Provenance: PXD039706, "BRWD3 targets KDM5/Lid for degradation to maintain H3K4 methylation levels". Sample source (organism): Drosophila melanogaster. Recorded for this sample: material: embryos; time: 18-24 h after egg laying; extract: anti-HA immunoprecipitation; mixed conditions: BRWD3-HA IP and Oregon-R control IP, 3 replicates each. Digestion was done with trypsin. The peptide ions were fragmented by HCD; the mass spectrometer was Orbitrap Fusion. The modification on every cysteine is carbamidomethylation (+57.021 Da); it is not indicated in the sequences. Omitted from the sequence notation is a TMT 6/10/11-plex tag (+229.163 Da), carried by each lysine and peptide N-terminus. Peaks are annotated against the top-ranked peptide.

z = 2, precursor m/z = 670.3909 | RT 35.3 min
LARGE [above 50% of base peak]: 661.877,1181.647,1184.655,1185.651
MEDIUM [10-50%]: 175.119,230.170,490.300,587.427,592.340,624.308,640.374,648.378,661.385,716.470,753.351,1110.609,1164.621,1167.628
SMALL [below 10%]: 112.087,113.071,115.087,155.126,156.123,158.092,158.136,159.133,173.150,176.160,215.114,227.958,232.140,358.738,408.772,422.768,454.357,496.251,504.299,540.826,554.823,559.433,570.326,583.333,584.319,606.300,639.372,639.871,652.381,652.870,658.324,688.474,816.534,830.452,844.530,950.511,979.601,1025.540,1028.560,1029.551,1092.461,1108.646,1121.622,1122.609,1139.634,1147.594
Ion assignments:
| m/z | ion |
|---|---|
| 112.087 | immonium R-NH3 |
| 158.092 | y1-NH3 |
| 175.119 | y1 |
| 215.114 | y2-NH3 |
| 230.170 | whole tag |
| 232.140 | y2 |
| 496.251 | y4 |
| 504.299 | b4^2 |
| 554.823 | b5^2 |
| 559.433 | a1 |
| 583.333 | b6^2 |
| 587.427 | b1 |
| 606.300 | y5-H2O |
| 624.308 | y5 |
| 661.385 | prec-H2O^2 |
| 661.877 | prec-NH3^2 |
| 688.474 | a2 |
| 716.470 | b2 |
| 753.351 | y6 |
| 816.534 | a3 |
| 844.530 | b3 |
| 1108.646 | b5 |
Peptide candidates:
* KEQYTGR (confidence 99%)
Mods: only the fixed ones; Backbone bonds with an ion: 6 of 6